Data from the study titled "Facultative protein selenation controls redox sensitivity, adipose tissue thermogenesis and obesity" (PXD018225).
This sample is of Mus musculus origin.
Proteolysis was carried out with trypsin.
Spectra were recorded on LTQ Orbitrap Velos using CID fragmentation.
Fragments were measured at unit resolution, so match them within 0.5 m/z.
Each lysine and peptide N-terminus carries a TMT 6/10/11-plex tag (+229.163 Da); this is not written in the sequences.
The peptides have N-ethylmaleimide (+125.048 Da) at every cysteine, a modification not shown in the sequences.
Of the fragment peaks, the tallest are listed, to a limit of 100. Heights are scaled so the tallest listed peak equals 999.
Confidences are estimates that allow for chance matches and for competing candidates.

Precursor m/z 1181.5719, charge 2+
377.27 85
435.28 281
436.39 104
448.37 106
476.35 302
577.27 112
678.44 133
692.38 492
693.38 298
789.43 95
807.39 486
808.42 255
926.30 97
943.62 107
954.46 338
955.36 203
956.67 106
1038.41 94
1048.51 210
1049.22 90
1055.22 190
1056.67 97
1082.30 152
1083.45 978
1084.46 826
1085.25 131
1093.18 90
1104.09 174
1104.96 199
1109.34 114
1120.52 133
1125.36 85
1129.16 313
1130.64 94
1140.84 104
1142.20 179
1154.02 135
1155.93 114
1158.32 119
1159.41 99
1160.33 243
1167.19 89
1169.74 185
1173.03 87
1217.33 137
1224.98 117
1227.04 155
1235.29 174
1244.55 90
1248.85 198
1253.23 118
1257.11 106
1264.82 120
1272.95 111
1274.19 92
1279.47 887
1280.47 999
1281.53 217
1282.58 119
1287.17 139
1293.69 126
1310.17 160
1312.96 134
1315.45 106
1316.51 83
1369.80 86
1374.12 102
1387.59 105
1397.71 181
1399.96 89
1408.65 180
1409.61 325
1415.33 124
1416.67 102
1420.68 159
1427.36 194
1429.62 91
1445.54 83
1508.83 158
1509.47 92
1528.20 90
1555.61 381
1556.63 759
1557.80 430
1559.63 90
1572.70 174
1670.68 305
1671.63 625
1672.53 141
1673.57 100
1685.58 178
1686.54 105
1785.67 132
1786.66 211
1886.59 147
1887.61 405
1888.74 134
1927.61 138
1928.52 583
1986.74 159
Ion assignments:
435.28  y3
692.38  y6
1279.47  y10
1555.61  y12
1785.67  y14
377.27  b1
476.35  b2
577.27  b3
678.44  b4
1083.45  b7
1670.68  b11
789.43  b5-H2O
807.39  y7 or b5
954.46  y8 or b6
1408.65  b9 or y11
436.39  y3 isotope
1084.46  b7 isotope
Peptide call: FVTTEFEPCFDAADFIR (99%)
Modifications: only the fixed ones | Formula: C107[13C]4H157N22[15N]O32S | Calculated monoisotopic mass: 2361.1190 Da | Matched intensity: 30% | Backbone bonds with an ion: 8 of 16 | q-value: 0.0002 | Taxon: Mus musculus | Order not fixed by the main ion series: F6-E7, P8-D11, A12-D14, F15-R17